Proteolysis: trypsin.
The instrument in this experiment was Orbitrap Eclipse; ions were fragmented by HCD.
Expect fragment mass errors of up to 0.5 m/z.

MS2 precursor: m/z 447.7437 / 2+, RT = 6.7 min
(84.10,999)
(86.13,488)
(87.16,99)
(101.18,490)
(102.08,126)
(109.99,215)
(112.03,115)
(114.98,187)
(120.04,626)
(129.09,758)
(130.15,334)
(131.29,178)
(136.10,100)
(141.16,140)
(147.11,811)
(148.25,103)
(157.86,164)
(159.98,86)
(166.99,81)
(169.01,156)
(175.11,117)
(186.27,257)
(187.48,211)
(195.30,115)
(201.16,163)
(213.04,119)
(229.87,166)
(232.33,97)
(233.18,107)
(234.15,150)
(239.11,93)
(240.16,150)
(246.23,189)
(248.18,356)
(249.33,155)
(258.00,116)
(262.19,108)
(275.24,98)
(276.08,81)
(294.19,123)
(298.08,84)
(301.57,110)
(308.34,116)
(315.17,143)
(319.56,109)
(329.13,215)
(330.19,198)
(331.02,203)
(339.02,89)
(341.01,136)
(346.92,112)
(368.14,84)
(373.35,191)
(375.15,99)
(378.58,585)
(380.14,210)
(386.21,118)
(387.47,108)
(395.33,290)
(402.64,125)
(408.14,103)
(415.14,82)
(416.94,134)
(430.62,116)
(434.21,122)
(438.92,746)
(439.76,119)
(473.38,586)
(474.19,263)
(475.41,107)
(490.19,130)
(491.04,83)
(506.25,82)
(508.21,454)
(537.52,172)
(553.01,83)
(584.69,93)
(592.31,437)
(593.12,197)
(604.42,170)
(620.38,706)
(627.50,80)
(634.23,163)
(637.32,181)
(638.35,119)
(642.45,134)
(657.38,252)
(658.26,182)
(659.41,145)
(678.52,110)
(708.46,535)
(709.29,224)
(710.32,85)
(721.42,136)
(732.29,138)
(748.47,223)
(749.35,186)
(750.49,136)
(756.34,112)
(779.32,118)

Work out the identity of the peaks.
147.11,y1 +K
275.24,y2 +Q
637.32,y6
315.17,b3 +RTG
386.21,b4 +A
473.38,b5 +S
620.38,b6 +F
748.47,b7 +Q
240.16,b2-H2O
129.09,a1 or y1-H2O
438.92,p-H2O²⁺
120.04,imm. F

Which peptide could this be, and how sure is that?
1. RTGASFQK (90%)

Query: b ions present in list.
b3, b4, b5, b6 and b7.

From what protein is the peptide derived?
Secretory carrier-associated membrane protein 3 (SCAMP3, O14828), residues 306 to 313.